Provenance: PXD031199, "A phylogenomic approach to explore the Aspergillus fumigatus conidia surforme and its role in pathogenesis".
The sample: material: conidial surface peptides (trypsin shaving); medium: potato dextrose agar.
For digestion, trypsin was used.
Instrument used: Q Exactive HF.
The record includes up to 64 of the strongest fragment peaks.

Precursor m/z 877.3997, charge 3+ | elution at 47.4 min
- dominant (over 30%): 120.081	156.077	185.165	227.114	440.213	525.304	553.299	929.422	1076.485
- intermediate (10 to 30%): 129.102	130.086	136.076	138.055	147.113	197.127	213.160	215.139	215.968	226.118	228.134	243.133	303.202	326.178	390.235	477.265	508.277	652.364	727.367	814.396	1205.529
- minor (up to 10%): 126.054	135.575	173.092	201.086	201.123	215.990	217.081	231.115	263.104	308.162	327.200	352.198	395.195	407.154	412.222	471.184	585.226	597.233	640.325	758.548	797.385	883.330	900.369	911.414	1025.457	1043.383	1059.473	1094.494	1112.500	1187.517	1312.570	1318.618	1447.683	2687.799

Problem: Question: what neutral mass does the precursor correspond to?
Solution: It comes to 2629.177 Da, via (m/z − 1.00728) × 3.

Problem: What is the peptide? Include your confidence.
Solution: LVGGPSGNDGGNSAEIEFDSSYSSGVK (prob. 99%)

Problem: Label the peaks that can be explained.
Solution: a2+ at 185.165, y10+ at 1076.485, Imm-F at 120.081, y9+ at 929.422, y11+ at 1205.529, y5+ at 477.265, y8+ at 814.396, b2+ at 213.160, y4+ at 390.235, y1+ at 147.113, Imm-Y at 136.076, y1-H2O+ at 129.102, y7+ at 727.367, internal EI at 243.133, internal EI-CO at 215.139, y3+ at 303.202, y1-NH3+ at 130.086, y6+ at 640.325, b11+ at 911.414, internal AE-CO at 173.092, b15+ at 1312.570, internal PSGND at 471.184, y12+ at 1318.618, internal AE at 201.086, b13-H2O+ at 1094.494, b9+ at 797.385, b4+ at 327.200, internal FD at 263.104, y11-H2O+ at 1187.517, b13+ at 1112.500, y10-NH3+ at 1059.473, y13+ at 1447.683, b12+ at 1025.457

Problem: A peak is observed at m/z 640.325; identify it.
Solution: Assignment for m/z 640.325: y6+, i.e. the last 6 residues (YSSGVK), charge 1+.

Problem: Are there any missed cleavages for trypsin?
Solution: Missed cleavages: none.

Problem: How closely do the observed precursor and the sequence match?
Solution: Error -0.3 ppm vs. calculated m/z 877.3999.

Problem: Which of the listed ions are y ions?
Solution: y1, y3, y4, y5, y6, y7, y8, y9, y10, y11, y12 and y13.